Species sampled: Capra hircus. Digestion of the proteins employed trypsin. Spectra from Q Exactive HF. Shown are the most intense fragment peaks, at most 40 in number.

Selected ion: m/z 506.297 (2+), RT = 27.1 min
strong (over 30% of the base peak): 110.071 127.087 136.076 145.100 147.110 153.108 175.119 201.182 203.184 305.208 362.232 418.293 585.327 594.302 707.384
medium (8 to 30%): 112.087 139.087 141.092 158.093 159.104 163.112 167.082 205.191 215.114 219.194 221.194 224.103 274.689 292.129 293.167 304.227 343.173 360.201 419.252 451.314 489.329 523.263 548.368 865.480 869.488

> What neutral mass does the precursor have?
1010.579 Da, obtained as 2 × (m/z − 1.00728).

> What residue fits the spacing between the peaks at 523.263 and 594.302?
Measured gap 71.039 versus residue mass 71.037: a match to alanine (A).

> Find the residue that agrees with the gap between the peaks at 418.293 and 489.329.
Here the gap is 71.036, a match for alanine (A) with its residue mass of 71.037.

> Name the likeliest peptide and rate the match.
[+304.2054]-LAYGAGR (0.95)

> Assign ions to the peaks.
594.302	y6
136.076	imm(Y)
418.293	b1
175.119	y1
158.093	y1-NH3
215.114	y2-NH3
489.329	b2
523.263	y5
292.129	int(AYG)
360.201	y4
343.173	y4-NH3
112.087	imm(R-NH3)

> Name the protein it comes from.
DNA damage inducible 1 homolog 2 (LOC102173489, A0A8C2Y1C7), residues 364 to 370 (shared; other genes: 1).

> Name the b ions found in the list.
b1 and b2.

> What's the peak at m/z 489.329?
The peak at m/z 489.329 is assigned to b2, which represents the first 2 residues (LA), charge 1+.